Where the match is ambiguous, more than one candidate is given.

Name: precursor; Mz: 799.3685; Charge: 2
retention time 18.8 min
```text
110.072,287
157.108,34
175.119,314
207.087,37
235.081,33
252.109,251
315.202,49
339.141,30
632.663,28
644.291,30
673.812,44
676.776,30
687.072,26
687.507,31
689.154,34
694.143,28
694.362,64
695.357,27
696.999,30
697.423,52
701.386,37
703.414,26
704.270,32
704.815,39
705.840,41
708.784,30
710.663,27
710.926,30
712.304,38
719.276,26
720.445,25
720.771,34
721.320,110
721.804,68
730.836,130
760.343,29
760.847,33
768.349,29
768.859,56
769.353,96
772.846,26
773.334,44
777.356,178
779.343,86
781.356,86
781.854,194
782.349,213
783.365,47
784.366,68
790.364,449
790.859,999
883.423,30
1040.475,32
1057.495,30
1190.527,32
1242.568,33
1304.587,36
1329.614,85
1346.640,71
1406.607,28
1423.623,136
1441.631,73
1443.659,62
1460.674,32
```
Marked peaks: 175.119: y1, 695.357: y6, 883.423: y8, 1057.495: y10, 1346.640: y13, 673.812: y13 2+, 1460.674: y14, 730.836: y14 2+, 252.109: b2, 339.141: b3, 1423.623: b14, 712.304: b14 2+, 157.108: y1-H2O, 1040.475: y10-NH3, 1242.568: y12-NH3, 1329.614: y13-NH3, 1443.659: y14-NH3, 235.081: b2-NH3, 1406.607: b14-NH3, 790.364: prec-H2O 2+, 790.859: prec-NH3 2+, 110.072: H immonium
Peptide: HNSTTSSTSSGGYRR (confidence 0.99)
PTMs: none
Cleavages seen: 7 of 14
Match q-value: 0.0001
From protein: Abl interactor 1 (ABI1, Q8IZP0)
Protein's organism: Homo sapiens
Precursor neutral mass: 1596.722 Da
Stretches of unproven order: T8-S9, S10-R14

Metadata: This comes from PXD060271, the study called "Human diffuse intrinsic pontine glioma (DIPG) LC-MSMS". The sample under study is from Homo sapiens. The study examines how H3.3K27M oncohistones drive CREB5/ID1 expression to sustain stem-like states in diffuse intrinsic pontine glioma (DIPG) cells, and how CREB5 works with the chromatin remodeler BRG1. This dataset is an anti-Flag immunoprecipitation mass spectrometry experiment in DIPG cells, comparing a Flag-tagged bait with an empty vector control. The sample: material: cells; extract: anti-Flag immunoprecipitation. Protein digestion was performed with trypsin. Which instrument and fragmentation? Q Exactive HF and HCD.